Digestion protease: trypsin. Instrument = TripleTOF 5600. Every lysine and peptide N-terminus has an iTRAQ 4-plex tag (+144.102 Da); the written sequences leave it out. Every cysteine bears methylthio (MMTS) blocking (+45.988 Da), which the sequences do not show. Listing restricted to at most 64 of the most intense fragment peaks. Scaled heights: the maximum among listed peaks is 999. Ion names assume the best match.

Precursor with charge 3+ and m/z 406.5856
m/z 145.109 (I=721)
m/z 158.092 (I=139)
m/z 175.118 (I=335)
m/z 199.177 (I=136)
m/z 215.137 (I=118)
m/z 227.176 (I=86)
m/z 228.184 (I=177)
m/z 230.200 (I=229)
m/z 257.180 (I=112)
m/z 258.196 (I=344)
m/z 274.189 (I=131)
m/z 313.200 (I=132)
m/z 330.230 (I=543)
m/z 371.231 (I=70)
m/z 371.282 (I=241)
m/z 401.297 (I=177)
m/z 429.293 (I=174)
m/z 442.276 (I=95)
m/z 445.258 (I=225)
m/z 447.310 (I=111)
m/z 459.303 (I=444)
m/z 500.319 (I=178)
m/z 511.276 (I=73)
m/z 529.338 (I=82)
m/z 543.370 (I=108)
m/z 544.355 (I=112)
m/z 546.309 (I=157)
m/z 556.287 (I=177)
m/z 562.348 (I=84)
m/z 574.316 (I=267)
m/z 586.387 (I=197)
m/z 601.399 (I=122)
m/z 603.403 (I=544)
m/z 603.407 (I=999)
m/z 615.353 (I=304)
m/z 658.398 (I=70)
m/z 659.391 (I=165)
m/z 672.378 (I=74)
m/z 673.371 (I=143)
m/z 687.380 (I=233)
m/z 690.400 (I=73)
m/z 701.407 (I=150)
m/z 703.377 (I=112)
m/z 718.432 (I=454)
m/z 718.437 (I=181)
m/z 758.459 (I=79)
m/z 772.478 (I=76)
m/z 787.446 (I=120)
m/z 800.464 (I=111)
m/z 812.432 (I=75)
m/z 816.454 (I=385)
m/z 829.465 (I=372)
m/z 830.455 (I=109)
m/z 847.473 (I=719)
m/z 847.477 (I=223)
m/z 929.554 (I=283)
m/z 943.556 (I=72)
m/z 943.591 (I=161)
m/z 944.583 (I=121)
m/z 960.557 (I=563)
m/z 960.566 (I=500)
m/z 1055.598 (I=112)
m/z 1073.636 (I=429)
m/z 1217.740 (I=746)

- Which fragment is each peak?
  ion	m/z
y1 +R	175.118
y2 +V	274.189
y4 +GK	603.407
y5 +D	718.432
y6 +E	847.477
y7 +L	960.557
b1 +I	258.196
b2 +L	371.282
b3 +E	500.319
b4 +D	615.353
b5 +G	672.378
b6 +K	944.583
y1-NH3	158.092
y4-NH3	586.387
y5-NH3	701.407
y6-H2O	829.465
y6-NH3	830.455
a1	230.200
internal GKV	429.293
internal DGK	445.258
tag ion	145.109

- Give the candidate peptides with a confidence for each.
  {"ILEDGKVR": "99%"}

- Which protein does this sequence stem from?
  Co-chaperonin GroES (groES, B5EN20), residues 48 to 55.